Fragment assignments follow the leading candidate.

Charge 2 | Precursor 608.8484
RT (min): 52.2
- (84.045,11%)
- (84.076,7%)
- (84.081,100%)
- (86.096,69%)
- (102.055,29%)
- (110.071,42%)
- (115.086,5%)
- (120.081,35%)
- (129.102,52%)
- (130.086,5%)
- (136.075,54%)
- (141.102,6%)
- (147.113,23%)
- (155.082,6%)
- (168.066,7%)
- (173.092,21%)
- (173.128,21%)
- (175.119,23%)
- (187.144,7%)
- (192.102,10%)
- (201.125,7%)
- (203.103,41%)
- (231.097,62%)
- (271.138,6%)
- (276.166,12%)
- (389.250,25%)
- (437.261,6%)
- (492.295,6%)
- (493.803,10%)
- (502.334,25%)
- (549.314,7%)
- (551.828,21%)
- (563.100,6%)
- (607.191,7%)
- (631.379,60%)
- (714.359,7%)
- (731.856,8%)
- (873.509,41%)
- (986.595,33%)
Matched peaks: 175.119 [y1] | 276.166 [y2] | 389.250 [y3] | 502.334 [y4] | 631.379 [y5] | 873.509 [y6] | 437.261 [y6^2+] | 986.595 [y7] | 493.803 [y7^2+] | 231.097 [b2] | 549.314 [y8-H2O^2+] | 203.103 [a2] | 84.045 [imm E-H2O] | 86.096 [imm L/I] | 102.055 [imm E]
Shortlist:
1. TELK(+114.04)ELLTR [secure, 99%]
Molecular formula: C52H93N15O18 | Theoretical neutral mass: 1215.6823 Da | Precursor mass error: -0.0 ppm | Share of listed intensity explained: 49% | Protein: Protein S100-A4 (S100a4, P07091) | Location: 32-40 | Measured neutral mass: 1215.682 Da

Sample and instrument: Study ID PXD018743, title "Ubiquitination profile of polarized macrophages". The specimen is from Mus musculus. Conditions of this sample: material: macrophages; treatment: interleukin-4; extract: K-ε-GG ubiquitin remnant peptide enrichment. Protease: trypsin. Fragmentation was carried out by HCD, with Q Exactive as the instrument.